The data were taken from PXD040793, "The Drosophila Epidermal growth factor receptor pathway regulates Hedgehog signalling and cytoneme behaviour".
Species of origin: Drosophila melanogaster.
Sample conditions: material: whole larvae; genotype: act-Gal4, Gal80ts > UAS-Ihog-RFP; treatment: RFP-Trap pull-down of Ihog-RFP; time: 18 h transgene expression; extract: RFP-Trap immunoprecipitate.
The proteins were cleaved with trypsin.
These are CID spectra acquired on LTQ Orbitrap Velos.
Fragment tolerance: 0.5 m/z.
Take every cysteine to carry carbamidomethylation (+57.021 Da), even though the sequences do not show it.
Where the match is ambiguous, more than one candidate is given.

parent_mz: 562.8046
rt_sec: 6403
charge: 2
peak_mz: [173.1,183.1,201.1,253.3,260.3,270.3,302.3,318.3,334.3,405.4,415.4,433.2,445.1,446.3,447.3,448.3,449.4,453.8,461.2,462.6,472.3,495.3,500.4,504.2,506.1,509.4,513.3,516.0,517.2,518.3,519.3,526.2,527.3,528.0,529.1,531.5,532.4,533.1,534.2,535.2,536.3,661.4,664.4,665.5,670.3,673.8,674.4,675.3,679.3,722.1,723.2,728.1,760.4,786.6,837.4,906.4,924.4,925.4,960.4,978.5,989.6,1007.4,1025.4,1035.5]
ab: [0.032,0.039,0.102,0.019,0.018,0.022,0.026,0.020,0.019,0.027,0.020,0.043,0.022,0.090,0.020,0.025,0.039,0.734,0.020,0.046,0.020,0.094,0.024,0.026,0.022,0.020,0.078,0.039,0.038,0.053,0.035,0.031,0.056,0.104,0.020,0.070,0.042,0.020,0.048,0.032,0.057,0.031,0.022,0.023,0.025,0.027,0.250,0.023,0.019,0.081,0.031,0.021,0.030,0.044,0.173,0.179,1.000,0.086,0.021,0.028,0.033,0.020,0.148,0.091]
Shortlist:
  VTSYLDWIK (firm, 99%)
Modifications: none
Molecular formula: C54H81N11O15
Precursor error: +2.9 ppm
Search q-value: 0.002
Neutral mass: 1123.595 Da
Order taken from the database: L5-D6, W7-I8
Identified fragments: 173.1 -> a2 | 183.1 -> b2-H2O | 201.1 -> b2 | 270.3 -> b3-H2O | 433.2 -> b4-H2O | 446.3 -> y3 | 447.3 -> y3 M+1 | 453.8 -> y7-H2O++ | 513.3 -> y8++ | 536.3 -> a5 | 661.4 -> b6-H2O | 674.4 -> y5 | 675.3 -> y5 M+1 | 679.3 -> b6 | 837.4 -> y6 | 906.4 -> y7-H2O | 924.4 -> y7 | 925.4 -> y7 M+1 | 960.4 -> b8-H2O | 978.5 -> b8 | 1025.4 -> y8